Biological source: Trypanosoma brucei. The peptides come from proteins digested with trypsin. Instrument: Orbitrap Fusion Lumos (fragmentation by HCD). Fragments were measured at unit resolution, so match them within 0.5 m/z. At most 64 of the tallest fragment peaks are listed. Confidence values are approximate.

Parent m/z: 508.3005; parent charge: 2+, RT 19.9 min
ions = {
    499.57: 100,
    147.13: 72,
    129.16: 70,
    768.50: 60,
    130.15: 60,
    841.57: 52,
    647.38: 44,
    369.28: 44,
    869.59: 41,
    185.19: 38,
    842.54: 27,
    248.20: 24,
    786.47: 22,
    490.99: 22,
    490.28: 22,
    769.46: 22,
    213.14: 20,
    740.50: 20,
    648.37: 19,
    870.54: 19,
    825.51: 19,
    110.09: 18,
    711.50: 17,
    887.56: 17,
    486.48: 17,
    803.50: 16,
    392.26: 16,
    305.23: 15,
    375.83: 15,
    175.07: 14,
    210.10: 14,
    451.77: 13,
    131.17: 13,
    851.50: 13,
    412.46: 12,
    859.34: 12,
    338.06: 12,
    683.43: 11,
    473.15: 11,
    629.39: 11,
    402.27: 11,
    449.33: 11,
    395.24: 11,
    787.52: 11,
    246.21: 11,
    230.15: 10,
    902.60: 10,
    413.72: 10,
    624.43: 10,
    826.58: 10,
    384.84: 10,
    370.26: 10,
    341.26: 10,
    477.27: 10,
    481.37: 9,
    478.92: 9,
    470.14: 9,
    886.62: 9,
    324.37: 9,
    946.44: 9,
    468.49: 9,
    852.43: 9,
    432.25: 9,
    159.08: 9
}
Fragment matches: 147.13 -> y1 | 248.20 -> y2 | 305.23 -> y3 | 392.26 -> y4 | 647.38 -> y7 | 324.37 -> y7^2+ | 803.50 -> y8 | 402.27 -> y8^2+ | 902.60 -> y9 | 451.77 -> y9^2+ | 213.14 -> b2 | 369.28 -> b3 | 624.43 -> b6 | 711.50 -> b7 | 768.50 -> b8 | 869.59 -> b9 | 129.16 -> y1-18 | 230.15 -> y2-18 | 629.39 -> y7-18 | 786.47 -> y8-17 | 449.33 -> b4-17 | 851.50 -> b9-18 | 185.19 -> a2 | 341.26 -> a3 | 740.50 -> a8 | 499.57 -> precursor-18^2+ | 370.26 -> b3 13C | 648.37 -> y7 13C | 769.46 -> b8 13C | 787.52 -> y8-17 13C | 852.43 -> b9-18 13C | 870.54 -> b9 13C
Sequence: LVRPGTSGTK
Confidence in the match: 0.99
Elemental formula: C43H78N14O14
Monoisotopic mass: 1014.5822 Da
Explained intensity: 62%
Cleavages seen: 7 of 9
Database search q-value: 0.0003
Order not shown by the fragments: P4-T6